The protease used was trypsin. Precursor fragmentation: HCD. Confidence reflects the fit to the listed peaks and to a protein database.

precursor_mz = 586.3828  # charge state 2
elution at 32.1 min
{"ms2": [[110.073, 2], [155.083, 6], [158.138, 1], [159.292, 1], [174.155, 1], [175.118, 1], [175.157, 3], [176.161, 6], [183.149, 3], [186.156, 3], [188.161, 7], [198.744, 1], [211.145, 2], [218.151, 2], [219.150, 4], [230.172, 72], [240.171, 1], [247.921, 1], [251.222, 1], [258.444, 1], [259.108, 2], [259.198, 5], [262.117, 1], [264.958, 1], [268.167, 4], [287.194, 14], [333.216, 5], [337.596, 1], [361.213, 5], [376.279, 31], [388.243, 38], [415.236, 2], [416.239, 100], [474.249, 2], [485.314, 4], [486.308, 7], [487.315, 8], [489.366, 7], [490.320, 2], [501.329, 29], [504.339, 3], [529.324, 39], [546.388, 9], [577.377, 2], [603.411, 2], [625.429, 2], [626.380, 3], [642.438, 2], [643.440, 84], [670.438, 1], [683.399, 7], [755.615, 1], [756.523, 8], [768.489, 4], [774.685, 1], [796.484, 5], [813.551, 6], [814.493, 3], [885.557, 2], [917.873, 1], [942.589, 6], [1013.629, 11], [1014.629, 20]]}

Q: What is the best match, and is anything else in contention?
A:
* (+229.16)-GEIPGLK(+229.16) (firm)

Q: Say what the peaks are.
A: 155.083 is int. PG; 183.149 is int. IP-CO; 211.145 is int. IP; 230.172 is tag ion; 259.198 is a1; 268.167 is int. IPG; 287.194 is b1; 376.279 is y1; 388.243 is a2; 416.239 is b2; 489.366 is y2; 501.329 is a3; 529.324 is b3; 546.388 is y3; 577.377 is parent-H2O^2+; 625.429 is y4-H2O; 626.380 is b4; 643.440 is y4; 683.399 is b5; 756.523 is y5; 768.489 is a6; 796.484 is b6

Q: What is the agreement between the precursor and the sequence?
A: From the calculated m/z, 586.3762, an error of +11.3 ppm follows.

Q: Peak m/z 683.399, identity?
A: The signal at m/z 683.399 is annotated b5: the first 5 residues (GEIPG), charge 1+.

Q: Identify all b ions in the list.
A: b1, b2, b3, b4, b5 and b6.